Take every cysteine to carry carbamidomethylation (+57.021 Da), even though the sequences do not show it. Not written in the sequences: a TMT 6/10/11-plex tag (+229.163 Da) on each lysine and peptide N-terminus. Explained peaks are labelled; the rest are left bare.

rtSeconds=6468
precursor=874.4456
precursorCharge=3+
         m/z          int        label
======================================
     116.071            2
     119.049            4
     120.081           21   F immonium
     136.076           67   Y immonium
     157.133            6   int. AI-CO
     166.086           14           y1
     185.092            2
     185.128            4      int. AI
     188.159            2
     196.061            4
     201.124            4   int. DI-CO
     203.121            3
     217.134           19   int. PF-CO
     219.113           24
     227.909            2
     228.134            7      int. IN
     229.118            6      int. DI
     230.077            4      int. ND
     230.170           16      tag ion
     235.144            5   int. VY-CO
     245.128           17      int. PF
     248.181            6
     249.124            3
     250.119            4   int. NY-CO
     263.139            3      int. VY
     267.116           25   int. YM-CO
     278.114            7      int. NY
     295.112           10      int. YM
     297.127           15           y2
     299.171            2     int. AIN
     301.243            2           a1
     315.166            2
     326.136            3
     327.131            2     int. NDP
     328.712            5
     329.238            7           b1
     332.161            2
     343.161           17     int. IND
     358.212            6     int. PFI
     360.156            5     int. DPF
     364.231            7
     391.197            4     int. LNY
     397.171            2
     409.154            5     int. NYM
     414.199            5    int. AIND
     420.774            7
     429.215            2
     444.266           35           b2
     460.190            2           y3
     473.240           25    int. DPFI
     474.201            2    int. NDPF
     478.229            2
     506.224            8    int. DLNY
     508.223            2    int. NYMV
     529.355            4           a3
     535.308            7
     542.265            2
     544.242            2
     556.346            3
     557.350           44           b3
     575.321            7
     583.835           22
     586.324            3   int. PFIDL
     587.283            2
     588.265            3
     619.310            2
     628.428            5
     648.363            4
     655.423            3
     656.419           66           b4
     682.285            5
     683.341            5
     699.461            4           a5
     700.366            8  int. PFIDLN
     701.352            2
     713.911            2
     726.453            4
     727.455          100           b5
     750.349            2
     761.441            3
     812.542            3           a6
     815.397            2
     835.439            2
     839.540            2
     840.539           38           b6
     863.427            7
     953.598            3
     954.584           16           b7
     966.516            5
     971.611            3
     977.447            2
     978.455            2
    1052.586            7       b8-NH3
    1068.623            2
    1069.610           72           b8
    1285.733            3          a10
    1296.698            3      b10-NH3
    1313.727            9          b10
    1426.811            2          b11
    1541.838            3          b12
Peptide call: VDIVAINDPFIDLNYMVYMF (99%)
Elemental formula: C121[13C]4H186N23[15N]O33S2
Theoretical neutral mass: 2620.3160 Da
Precursor error: -0.4 ppm
Intensity explained: 80%
Cleavages seen: 14 of 19
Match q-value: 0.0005
Species: Homo sapiens
Precursor neutral mass: 2620.315 Da
Stretches of unproven order: P9-F10, L13-V17

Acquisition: Source species: Homo sapiens. Experimental condition: strain: HEK293; material: cell lysate; treatment: anti-myc co-immunoprecipitation (PMP22 bait); extract: anti-myc immunoprecipitate; method: TMT 6-plex, MudPIT LC-MS/MS. The sample was digested using trypsin. Dissociation method: HCD.